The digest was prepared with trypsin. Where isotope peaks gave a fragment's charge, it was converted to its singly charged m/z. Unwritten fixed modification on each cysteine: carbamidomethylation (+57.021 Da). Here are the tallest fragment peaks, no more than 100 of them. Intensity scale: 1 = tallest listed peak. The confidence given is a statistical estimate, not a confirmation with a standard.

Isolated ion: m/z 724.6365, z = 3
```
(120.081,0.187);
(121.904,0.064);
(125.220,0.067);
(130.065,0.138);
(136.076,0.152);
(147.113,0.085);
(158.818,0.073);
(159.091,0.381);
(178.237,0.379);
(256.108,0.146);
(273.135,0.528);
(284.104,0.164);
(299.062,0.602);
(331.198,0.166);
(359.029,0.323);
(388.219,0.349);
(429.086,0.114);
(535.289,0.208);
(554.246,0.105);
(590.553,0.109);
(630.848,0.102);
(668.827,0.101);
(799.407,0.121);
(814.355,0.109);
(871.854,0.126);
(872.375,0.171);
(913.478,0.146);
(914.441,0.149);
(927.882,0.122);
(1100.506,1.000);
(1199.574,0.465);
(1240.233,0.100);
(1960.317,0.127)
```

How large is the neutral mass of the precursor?
It comes to 2170.888 Da, via (m/z − 1.00728) × 3.

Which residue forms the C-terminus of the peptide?
K (lysine).

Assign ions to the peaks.
120.081 [imm(F)]; 136.076 [imm(Y)]; 147.113 [y1]; 159.091 [imm(W)]; 273.135 [a2]; 284.104 [b2-NH3]; 331.198 [y3]; 388.219 [y4]; 535.289 [y5]; 668.827 [y11++]; 799.407 [y7]; 814.355 [y13++]; 927.882 [y15-NH3++]; 1100.506 [y9]; 1199.574 [y10]

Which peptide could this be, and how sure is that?
NWEDMCHVWDYTFGPSK (prob. 99%)

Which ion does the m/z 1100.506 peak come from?
That peak, m/z 1100.506, is y9: the last 9 residues (WDYTFGPSK), charge 1+.

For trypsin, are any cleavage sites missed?
The peptide contains none.

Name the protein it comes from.
Actin-related protein 2 isoform X1 (LOC118276877, A0A9R0EQJ8, Spodoptera frugiperda), residues 91 to 107 (shared; other genes: 2).